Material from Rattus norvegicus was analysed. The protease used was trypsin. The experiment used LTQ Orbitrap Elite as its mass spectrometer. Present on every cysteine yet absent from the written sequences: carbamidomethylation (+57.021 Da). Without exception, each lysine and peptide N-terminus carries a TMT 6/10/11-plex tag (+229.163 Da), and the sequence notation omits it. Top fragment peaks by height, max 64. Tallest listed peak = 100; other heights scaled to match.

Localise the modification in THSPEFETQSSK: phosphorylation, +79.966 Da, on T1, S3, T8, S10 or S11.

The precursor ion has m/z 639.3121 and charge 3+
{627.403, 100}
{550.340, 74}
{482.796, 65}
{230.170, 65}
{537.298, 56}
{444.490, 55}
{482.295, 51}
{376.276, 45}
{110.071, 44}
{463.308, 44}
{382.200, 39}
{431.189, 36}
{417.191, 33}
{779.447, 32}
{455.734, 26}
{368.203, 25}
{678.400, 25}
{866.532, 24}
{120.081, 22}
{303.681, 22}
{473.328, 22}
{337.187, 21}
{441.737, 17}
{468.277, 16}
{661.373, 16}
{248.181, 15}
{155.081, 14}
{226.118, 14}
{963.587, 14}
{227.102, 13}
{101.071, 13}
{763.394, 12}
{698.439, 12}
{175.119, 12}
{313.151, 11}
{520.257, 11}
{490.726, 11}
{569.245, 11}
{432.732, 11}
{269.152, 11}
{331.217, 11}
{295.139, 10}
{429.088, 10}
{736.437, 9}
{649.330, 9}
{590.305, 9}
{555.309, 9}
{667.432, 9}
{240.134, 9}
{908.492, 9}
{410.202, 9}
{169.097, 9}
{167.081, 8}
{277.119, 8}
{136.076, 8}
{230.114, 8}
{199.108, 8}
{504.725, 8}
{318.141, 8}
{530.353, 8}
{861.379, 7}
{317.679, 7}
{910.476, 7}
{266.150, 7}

So it is S3: THS(+79.97)PEFETQSSK. Take b1 at 331.217 and b2 at 468.277: this evidence fits S3 and not T1. The observation of b5^2+ at 431.189, b7^2+ at 569.245 and y5 at 779.447 is consistent with S3 and inconsistent with T8. A modification at S3 accounts for b5^2+ at 431.189, y3 at 550.340 and y5 at 779.447, whereas one at S10 does not.

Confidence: 0.99
Ion assignments:
550.340 → y3
230.170 → tag ion
537.298 → b3-H3PO4
376.276 → y1
110.071 → Imm-H
463.308 → y2
382.200 → b5-H3PO4^2+
431.189 → b5^2+
779.447 → y5
455.734 → b6-H3PO4^2+
678.400 → y4
120.081 → Imm-F
468.277 → b2
661.373 → y4-NH3
227.102 → int. PE
101.071 → Imm-Q
763.394 → b5-H3PO4
520.257 → b7-H3PO4^2+
569.245 → b7^2+
269.152 → b3-H3PO4^2+
331.217 → b1
908.492 → y6
277.119 → int. EF
230.114 → int. TQ
199.108 → int. PE-CO
504.725 → b6^2+
318.141 → b3^2+
861.379 → b5
317.679 → b4-H3PO4^2+